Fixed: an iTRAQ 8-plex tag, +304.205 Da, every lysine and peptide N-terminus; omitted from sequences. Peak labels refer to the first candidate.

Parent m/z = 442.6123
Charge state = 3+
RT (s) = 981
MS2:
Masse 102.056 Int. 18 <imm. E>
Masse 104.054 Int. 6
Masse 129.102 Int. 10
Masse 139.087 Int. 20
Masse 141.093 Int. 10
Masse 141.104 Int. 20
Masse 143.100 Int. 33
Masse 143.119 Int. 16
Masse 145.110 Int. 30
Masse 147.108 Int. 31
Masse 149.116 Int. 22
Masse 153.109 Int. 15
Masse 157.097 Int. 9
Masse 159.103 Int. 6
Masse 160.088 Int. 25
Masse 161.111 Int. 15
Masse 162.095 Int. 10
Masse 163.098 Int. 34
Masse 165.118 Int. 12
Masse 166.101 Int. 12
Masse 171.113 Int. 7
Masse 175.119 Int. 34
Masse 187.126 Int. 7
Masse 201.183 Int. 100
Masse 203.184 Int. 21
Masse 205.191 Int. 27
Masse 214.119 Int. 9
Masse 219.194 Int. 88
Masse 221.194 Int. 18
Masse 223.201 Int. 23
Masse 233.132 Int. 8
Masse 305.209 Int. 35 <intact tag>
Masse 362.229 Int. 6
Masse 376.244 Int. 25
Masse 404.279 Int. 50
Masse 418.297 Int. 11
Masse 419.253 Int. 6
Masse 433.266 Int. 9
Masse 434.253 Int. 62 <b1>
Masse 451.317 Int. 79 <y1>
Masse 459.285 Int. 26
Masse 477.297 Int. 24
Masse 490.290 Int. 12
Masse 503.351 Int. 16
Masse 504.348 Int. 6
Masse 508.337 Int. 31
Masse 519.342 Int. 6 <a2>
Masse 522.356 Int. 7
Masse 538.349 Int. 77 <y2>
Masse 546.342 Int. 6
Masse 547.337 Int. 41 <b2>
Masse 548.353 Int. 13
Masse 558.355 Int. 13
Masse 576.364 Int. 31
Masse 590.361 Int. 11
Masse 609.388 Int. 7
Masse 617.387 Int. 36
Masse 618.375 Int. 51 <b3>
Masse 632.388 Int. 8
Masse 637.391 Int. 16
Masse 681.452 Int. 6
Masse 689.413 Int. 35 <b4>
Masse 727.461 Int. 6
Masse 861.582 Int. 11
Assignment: EIAAVSK (confident, 99%)
Mods: only the fixed ones
Calculated mass: 1324.8176 Da
Precursor mass error: -1.9 ppm
Intensity explained: 27%
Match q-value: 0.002
Neutral mass: 1324.815 Da

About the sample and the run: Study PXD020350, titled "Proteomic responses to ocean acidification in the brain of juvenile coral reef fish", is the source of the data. The specimen is from Acanthochromis polyacanthus. Sample details: material: whole brain; time: juvenile, 5 weeks old; extract: protein, tryptic peptides, SCX fractionated; mixed channels: control and elevated CO2 (short-term, long-term, inter-generational) for sensitive and tolerant parental phenotypes. The peptides result from digestion with trypsin. Instrument of acquisition: Q Exactive HF.